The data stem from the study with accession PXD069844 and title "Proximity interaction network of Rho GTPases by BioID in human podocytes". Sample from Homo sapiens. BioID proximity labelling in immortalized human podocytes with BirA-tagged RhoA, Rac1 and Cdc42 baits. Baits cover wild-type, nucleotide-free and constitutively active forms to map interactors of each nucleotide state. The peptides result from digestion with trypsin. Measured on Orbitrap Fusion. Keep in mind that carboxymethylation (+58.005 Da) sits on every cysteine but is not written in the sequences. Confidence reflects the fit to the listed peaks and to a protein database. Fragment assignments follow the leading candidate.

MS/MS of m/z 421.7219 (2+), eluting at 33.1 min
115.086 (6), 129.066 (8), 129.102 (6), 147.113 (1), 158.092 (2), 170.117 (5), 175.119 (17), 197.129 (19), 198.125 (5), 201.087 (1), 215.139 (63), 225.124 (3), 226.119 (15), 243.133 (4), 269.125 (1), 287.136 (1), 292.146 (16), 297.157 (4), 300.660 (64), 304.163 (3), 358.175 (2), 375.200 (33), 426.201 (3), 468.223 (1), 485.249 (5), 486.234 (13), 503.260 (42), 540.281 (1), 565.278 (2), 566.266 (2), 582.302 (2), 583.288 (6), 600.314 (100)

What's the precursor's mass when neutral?
841.429 Da, which is the difference m/z − 1.00728 multiplied by 2.

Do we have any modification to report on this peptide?
No reportable modification.

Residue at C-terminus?
Arginine (R)

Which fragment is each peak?
600.314 = y(5) | 300.660 = y(5)^2 | 215.139 = a(2) | 503.260 = y(4) | 375.200 = y(3) | 175.119 = y(1) | 292.146 = y(5)-17^2 | 226.119 = internal PQ | 486.234 = y(4)-17 | 583.288 = y(5)-17 | 485.249 = y(4)-18 | 198.125 = internal PQ-28 | 297.157 = internal PQA | 243.133 = b(2) | 304.163 = y(2) | 426.201 = internal PQAE | 225.124 = b(2)-18 | 158.092 = y(1)-17 | 358.175 = y(3)-17 | 582.302 = y(5)-18 | 201.087 = internal AE | 287.136 = y(2)-17

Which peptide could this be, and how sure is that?
- EIPQAER	99%

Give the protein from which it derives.
Catenin delta-1 (CTNND1, O60716), residues 593 to 599.

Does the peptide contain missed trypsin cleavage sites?
None were missed.

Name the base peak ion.
That's y(5) at m/z 600.314, in other words the last 5 residues (PQAER), charge 1+.

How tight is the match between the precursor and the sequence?
Error -0.2 ppm vs. calculated m/z 421.7220.